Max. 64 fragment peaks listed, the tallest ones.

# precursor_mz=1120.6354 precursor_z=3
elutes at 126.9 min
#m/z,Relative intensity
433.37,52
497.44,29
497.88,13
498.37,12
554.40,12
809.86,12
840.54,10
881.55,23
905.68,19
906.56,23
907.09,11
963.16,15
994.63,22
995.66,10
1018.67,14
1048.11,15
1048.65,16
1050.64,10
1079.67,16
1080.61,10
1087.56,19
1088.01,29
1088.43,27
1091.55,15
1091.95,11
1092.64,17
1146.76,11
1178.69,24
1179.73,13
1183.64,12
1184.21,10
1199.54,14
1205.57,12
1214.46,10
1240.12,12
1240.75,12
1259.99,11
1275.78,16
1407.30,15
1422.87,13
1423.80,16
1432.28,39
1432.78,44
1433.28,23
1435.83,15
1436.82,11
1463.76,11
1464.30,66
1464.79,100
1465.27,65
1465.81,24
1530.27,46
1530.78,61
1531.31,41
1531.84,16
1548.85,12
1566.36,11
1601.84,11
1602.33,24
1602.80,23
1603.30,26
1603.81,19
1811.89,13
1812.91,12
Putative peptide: [TMT6plex]-APVPASELLASGILSSSQFEQLK[TMT6plex]DGK[TMT6plex]
Probability correct: 0.99
Molecular formula: C142[13C]12H254N33[15N]3O46
Calculated monoisotopic mass: 3358.8957 Da
Protein match: Plectin (PLEC, A0A3Q1MRS3)
Residues: 3475-3500
Taxon: Bos taurus
Order taken from the database: P2-V3, P4-E7, L9-A10, G12-I13, S15-Q18, K23-D24, G25-K26
Ion assignments:
y2: 433.37
b3: 497.44
b7: 881.55
y4: 905.68
y12++: 906.56
y13++: 963.16
b8: 994.63
b8 13C: 995.66
y5: 1018.67
y15++: 1048.11
y16++: 1091.55
y6: 1146.76
b10: 1178.69
b10 13C: 1179.73
y18++: 1183.64
y19++: 1240.12
y7: 1275.78
y8: 1422.87
y23++: 1432.78
b13: 1435.83
b13 13C: 1436.82
b24++: 1464.79
y25++: 1530.78
b14: 1548.85

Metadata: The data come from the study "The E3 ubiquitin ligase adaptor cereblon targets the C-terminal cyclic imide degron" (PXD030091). Species in the dataset: Homo sapiens and Bos taurus. The study maps C-terminal cyclic imide post-translational modifications in proteins and tests whether the E3 ligase adaptor cereblon recognises them as degrons. Proteomes of tissues (red blood cells, bovine lens) and human cell lines were profiled by TMT-labelled quantitative proteomics to see how cereblon regulates these modifications globally. Experimental condition: material: eye lens; extract: tryptic peptides, high-pH reversed-phase fraction; fraction: 4. Protein cleavage by trypsin. Acquisition: CID on Orbitrap Fusion Lumos. Fragment m/z values are accurate only to about 0.5.